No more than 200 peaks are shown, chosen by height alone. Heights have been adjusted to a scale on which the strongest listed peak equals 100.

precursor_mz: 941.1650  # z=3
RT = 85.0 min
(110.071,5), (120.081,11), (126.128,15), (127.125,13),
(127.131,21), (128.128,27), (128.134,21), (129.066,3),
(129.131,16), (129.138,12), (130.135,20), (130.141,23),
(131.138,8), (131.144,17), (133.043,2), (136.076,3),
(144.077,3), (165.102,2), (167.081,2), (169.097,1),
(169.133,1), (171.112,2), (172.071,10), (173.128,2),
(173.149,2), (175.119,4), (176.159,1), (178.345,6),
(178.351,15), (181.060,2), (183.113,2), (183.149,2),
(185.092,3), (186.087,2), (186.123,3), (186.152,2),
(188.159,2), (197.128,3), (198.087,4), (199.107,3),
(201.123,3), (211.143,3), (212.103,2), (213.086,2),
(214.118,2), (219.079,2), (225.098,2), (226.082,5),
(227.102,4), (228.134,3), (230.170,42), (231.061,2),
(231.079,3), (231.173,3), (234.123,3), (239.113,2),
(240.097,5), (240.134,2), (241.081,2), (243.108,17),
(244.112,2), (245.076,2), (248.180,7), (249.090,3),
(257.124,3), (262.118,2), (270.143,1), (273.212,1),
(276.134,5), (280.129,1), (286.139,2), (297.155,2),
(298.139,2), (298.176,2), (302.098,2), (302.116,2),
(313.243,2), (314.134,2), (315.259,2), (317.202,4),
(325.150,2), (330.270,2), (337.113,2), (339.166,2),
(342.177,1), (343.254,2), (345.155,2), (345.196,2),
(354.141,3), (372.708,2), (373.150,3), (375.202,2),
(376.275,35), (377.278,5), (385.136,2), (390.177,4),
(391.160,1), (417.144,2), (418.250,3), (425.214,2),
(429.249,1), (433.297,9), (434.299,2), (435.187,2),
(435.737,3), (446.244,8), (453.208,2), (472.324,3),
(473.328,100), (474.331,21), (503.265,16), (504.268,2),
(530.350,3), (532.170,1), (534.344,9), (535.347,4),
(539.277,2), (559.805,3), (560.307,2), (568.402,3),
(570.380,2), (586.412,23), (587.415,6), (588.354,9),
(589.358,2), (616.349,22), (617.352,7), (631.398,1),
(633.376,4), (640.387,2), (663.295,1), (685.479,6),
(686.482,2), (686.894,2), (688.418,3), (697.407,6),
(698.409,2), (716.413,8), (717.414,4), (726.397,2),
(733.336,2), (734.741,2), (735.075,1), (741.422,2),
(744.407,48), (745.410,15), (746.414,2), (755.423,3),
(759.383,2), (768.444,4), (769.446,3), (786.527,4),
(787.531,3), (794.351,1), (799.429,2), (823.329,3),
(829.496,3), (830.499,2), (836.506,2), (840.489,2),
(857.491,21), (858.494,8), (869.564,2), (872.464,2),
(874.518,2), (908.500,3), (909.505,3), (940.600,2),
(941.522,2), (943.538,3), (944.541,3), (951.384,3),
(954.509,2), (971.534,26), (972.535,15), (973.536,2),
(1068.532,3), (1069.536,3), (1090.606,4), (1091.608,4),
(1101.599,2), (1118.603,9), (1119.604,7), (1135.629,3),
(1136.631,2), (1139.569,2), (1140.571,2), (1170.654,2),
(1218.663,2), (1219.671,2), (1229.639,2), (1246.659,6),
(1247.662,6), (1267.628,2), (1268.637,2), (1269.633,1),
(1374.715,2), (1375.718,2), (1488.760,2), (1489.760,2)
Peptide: [TMT6plex]-SEGLQLNFQQNVDDAM[Oxidation]TVLPK[TMT6plex]
Certainty: confident, 99%
Lower-ranked matches: nothing close
Molecular formula: C117[13C]8H203N29[15N]2O40S
Calculated mass: 2820.4733 Da
Mass error: -0.1 ppm
Share of listed intensity explained: 74%
Bond coverage: 16 of 20
Measured neutral mass: 2820.473 Da
Residues the ladder does not order: V12-M16
Ions assigned: y2 (473.328); b5 (744.407); cleaved tag (230.170); y1 (376.275); reporter ion (128.128); b7 (971.534); y3 (586.412); reporter ion (130.141); b4 (616.349); b6 (857.491); reporter ion (128.134); y2 13C (474.331); reporter ion (127.131); reporter ion (130.135); reporter ion (131.144); internal QN (243.108); reporter ion (129.131); b3 (503.265); reporter ion (126.128); b7 13C (972.535); b5 13C (745.410); reporter ion (127.125); reporter ion (129.138); imm. F (120.081); a4 (588.354); b8 (1118.603); b6 13C (858.494); a5 (716.413); b2 (446.244); reporter ion (131.138); b8 13C (1119.604); b4 13C (617.352); y3 13C (587.415); b9 (1246.659); b9 13C (1247.662); y4 (685.479); internal FQ (276.134); y1 13C (377.278); y5 (786.527); b1 (317.202); a8 (1090.606); a5 13C (717.414); a8 13C (1091.608); internal NFQ (390.177); internal LN (228.134); cleaved tag 13C (231.173); a6 (829.496); internal QQ (257.124); internal NV-CO (186.123); a2 (418.250); y5 13C (787.531); internal TV (201.123); internal M[Oxidation]T-H2O (231.079); internal M[Oxidation]T (249.090); internal NF-CO (234.123); a7 (943.538); a7 13C (944.541); internal LP (211.143); y3-H2O (568.402); internal DDA (302.098); a4 13C (589.358); y6-CH4SO (869.564); b10 13C (1375.718); b10 (1374.715); internal TV-CO (173.128); b7-NH3 (954.509); internal LP-CO (183.149); b7 13C2 (973.536); internal NV (214.118); y4 13C (686.482); b11 (1488.760); internal GL (171.112); internal AM[Oxidation] (219.079); internal DD (231.061); internal NF (262.118); internal QN 13C (244.112); a6 13C (830.499); b11 13C (1489.760); y9-CH4SO (1170.654); internal TV-H2O (183.113); b3 13C (504.268); y7-CH4SO (940.600); internal LNF (375.202); b5-H2O (726.397); b9-NH3 (1229.639); b5 13C2 (746.414); a9 13C (1219.671); a9 (1218.663); internal QNV (342.177)

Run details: Organisms in this study: Homo sapiens and Mus musculus. Recorded for this sample: material: patient-derived xenograft tumor; clinical group: ER-positive breast cancer; fraction: 05. Proteolytic enzyme: trypsin. Setup: LTQ Orbitrap, HCD.